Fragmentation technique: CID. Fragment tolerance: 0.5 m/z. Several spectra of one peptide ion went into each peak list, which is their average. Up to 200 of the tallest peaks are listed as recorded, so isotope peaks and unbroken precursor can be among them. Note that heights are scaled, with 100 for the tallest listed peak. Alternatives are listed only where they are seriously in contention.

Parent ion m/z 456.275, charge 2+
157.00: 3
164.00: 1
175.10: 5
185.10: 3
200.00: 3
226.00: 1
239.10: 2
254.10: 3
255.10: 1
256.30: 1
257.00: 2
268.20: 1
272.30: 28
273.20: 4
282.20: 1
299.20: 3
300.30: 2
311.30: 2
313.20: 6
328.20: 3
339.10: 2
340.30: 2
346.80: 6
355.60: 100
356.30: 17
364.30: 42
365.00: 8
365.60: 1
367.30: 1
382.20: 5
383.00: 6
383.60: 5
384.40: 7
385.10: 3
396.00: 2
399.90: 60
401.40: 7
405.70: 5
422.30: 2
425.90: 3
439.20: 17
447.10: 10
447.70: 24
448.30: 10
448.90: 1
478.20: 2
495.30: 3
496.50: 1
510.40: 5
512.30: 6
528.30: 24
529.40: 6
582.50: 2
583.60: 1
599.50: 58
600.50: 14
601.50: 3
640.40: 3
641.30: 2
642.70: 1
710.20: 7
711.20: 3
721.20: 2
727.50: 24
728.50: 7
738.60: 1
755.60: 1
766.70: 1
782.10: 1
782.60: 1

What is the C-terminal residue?
R = arginine.

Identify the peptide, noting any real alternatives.
LAQAQKPR [confident, 99%]

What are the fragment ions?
[(175.10, "y(1)+"), (185.10, "b(2)+"), (254.10, "y(2)-H2O+"), (272.30, "y(2)+"), (313.20, "b(3)+"), (356.30, "a(4)+"), (364.30, "y(6)++"), (382.20, "y(3)-H2O+"), (384.40, "b(4)+"), (399.90, "y(7)++"), (447.10, "p-H2O++"), (495.30, "b(5)-NH3+"), (512.30, "b(5)+"), (528.30, "y(4)+"), (529.40, "y(4)+ isotope"), (599.50, "y(5)+"), (600.50, "y(5)+ isotope"), (640.40, "b(6)+"), (727.50, "y(6)+"), (728.50, "y(6)+ isotope")]

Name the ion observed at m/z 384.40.
At m/z 384.40: b(4)+, corresponding to the first 4 residues (LAQA), charge 1+.

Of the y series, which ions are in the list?
y1, y2, y4, y5, y6 and y7.

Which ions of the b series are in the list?
b2, b3, b4, b5 and b6.

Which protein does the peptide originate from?
Carbonic anhydrase 2 (can, P61517), residues 29 to 36.